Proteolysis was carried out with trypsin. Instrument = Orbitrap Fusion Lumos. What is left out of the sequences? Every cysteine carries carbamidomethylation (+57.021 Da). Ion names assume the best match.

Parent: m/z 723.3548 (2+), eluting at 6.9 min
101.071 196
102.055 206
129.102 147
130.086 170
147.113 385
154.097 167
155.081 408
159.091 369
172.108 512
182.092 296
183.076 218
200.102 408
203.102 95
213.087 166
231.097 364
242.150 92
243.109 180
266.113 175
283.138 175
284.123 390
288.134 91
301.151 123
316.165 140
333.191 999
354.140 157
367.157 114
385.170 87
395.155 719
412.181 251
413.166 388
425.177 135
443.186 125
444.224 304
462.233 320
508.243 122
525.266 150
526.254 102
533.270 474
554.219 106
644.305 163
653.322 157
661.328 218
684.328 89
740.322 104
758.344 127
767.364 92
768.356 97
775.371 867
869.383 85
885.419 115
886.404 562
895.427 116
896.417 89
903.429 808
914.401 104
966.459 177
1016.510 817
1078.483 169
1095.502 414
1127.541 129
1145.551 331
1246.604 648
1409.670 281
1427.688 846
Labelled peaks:
m/z 333.191: y2
m/z 775.371: y6
m/z 1016.510: y8
m/z 903.429: y7
m/z 1246.604: y10
m/z 886.404: y7-NH3
m/z 172.108: a2
m/z 533.270: y4
m/z 1095.502: b10-H2O
m/z 200.102: b2
m/z 284.123: b3-NH3
m/z 413.166: b4-NH3
m/z 147.113: y1
m/z 159.091: W immonium
m/z 231.097: internal-TE
m/z 1145.551: y9
m/z 462.233: y3
m/z 444.224: y3-H2O
m/z 182.092: b2-H2O
m/z 412.181: b4-H2O
m/z 183.076: b2-NH3
m/z 661.328: y5
m/z 102.055: E immonium
m/z 101.071: a1
m/z 243.109: internal-QN
m/z 966.459: b9-H2O
m/z 283.138: b3-H2O
m/z 130.086: y1-NH3
m/z 213.087: internal-TE-H2O
m/z 644.305: y5-NH3
m/z 653.322: b6-H2O
m/z 525.266: b5-H2O
m/z 129.102: y1-H2O
m/z 316.165: y2-NH3
m/z 1127.541: y9-H2O
m/z 758.344: y6-NH3
m/z 443.186: internal-NQAE
m/z 301.151: b3
m/z 895.427: b8-H2O
m/z 885.419: y7-H2O
m/z 526.254: b5-NH3
m/z 768.356: b7-NH3
m/z 203.102: internal-TE-CO
m/z 767.364: b7-H2O
m/z 242.150: internal-LQ
m/z 896.417: b8-NH3
Ranking: {"QATELQNQAEWK": "99%"}
Chemical formula: C62H96N18O22 | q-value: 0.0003